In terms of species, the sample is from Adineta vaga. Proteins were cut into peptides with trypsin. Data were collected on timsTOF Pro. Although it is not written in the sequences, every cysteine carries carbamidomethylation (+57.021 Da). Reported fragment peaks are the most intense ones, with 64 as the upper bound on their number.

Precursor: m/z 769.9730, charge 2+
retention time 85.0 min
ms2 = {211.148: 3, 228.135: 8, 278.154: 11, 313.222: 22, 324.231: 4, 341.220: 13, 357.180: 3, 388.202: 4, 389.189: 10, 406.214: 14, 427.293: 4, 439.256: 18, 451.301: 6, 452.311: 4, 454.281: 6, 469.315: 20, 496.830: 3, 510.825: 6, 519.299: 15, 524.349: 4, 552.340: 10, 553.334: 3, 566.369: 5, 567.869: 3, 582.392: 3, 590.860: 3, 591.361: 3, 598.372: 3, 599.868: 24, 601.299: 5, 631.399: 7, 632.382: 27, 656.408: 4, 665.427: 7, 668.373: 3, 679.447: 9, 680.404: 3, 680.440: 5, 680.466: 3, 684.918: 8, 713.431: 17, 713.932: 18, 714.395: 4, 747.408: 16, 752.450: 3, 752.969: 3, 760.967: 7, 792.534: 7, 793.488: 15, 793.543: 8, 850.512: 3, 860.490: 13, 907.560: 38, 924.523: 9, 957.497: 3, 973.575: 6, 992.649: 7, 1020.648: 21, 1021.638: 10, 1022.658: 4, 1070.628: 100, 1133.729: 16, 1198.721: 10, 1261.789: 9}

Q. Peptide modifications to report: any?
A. Nope.

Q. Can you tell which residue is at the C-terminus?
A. Lysine, written K.

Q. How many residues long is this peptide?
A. Its length is 14 residues.

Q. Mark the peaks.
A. 278.15 = y2; 406.21 = y3; 519.30 = y4; 632.38 = y5; 747.41 = y6; 860.49 = y7; 973.58 = y8; 1070.63 = y9; 1198.72 = y10; 599.87 = y10^2; 656.41 = y11^2; 684.92 = y12^2; 713.43 = y13^2; 228.14 = b3; 341.22 = b4; 469.32 = b5; 566.37 = b6; 679.45 = b7; 792.53 = b8; 907.56 = b9; 454.28 = b9^2; 1020.65 = b10; 510.83 = b10^2; 1133.73 = b11; 1261.79 = b12; 631.40 = b12^2; 388.20 = y3-H2O; 389.19 = y3-NH3; 590.86 = y10-H2O^2; 591.36 = y10-NH3^2; 451.30 = b5-H2O; 313.22 = a4; 992.65 = a10; 760.97 = parent-H2O^2; 324.23 = int(PLL); 439.26 = int(PLLD); 552.34 = int(PLLDI); 665.43 = int(PLLDIL); 713.93 = y13^2 isotope

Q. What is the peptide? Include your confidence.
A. LGGLKPLLDILQMK (confidence 0.99)

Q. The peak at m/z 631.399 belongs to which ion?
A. m/z 631.399 is assigned as b12^2, that is, the first 12 residues (LGGLKPLLDILQ), charge 2+.

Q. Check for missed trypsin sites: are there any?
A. None were missed.

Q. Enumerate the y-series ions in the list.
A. y2, y3, y4, y5, y6, y7, y8, y9, y10, y11, y12 and y13.

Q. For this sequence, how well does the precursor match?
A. Since the calculated m/z is 769.9706, the error works out to +3.2 ppm.